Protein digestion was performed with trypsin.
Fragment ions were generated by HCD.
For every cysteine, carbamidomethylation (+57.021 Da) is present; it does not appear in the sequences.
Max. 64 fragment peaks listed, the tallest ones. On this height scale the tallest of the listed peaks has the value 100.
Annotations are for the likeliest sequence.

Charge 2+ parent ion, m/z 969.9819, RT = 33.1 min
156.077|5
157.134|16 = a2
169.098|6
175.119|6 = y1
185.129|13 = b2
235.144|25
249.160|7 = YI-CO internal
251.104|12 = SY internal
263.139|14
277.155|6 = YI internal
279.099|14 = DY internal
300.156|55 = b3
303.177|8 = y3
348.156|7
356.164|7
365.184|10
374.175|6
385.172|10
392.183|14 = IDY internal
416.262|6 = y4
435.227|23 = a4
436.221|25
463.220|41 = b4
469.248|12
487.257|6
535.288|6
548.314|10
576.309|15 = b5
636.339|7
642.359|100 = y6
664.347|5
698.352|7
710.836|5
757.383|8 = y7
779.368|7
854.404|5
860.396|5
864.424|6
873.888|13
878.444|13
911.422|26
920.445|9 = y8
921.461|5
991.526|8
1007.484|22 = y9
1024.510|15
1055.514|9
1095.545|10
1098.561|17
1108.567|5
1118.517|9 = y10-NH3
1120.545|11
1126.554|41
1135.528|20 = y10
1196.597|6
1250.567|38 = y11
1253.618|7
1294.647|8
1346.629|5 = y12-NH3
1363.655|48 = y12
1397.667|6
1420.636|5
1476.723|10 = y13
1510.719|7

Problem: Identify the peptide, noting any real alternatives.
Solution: AIDYIIDQSYDPELGAR (almost certain, 99%)

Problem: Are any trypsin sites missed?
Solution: Zero.

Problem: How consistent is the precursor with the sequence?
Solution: Error +6.3 ppm vs. calculated m/z 969.9758.

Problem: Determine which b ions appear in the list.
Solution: b2, b3, b4 and b5.